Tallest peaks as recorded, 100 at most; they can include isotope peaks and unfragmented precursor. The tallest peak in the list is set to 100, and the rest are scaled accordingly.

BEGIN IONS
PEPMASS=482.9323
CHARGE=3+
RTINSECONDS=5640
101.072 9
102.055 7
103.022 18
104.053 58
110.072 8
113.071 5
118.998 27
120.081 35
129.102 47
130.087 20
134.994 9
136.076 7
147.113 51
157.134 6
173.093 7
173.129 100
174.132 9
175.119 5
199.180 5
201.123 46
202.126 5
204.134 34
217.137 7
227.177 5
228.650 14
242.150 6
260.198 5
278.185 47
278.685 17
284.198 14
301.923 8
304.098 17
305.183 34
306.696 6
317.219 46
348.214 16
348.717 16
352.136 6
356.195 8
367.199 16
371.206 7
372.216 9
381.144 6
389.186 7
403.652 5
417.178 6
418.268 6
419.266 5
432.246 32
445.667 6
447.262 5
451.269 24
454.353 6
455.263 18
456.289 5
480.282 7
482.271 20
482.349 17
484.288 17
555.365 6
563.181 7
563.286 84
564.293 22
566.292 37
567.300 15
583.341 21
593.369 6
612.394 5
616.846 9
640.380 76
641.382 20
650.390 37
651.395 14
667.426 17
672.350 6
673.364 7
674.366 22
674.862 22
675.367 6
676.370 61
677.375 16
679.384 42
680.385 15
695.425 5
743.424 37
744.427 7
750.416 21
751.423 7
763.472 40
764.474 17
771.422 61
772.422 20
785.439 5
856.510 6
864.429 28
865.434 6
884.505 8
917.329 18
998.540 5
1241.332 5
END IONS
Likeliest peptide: VDRLVGMLMDGLK
How sure: almost certain
Monoisotopic mass: 1445.7734 Da
Mass error: +1.1 ppm
Bond coverage: 11 of 12
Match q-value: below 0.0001
Protein: Ectonucleotide pyrophosphatase/phosphodiesterase family member 1 (Enpp1, P06802)
Precursor neutral mass: 1445.775 Da
Order not shown by the fragments: L4-V5
Fragment ions: 147.113 y1, 260.198 y2, 317.219 y3, 432.246 y4, 563.286 y5, 676.370 y6, 864.429 y8, 616.846 y11++, 674.366 y12++, 371.206 b3, 640.380 b6, 771.422 b7, 884.505 b8, 129.102 y1-H2O, 130.087 y1-NH3, 743.424 a7, 856.510 a8, 304.098 internal MDG, 417.178 internal LMDG, 484.288 internal DRLV, 104.053 immonium M, 564.293 y5 13C, 641.382 b6 13C, 674.862 y12++ 13C, 675.367 y12++ 13C2, 677.375 y6 13C, 744.427 a7 13C, 772.422 b7 13C, 865.434 y8 13C

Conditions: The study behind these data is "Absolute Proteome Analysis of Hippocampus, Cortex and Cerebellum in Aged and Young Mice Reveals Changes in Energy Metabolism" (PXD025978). Source species: Mus musculus. Label-free total protein approach proteomics comparing young (1 month) and aged (22 month) mouse brains. Hippocampus, frontal cortex and cerebellum from five animals per age group were analysed to assess age-related changes in energy metabolism and neurotransmission proteins. Brain regions lysed in SDS; MED FASP digestion with LysC then trypsin without cysteine alkylation; LC-MS/MS on Q Exactive HF; MaxQuant analysis with total protein approach quantification. The digesting enzyme was trypsin. Fragmentation by HCD; spectra measured on Q Exactive HF.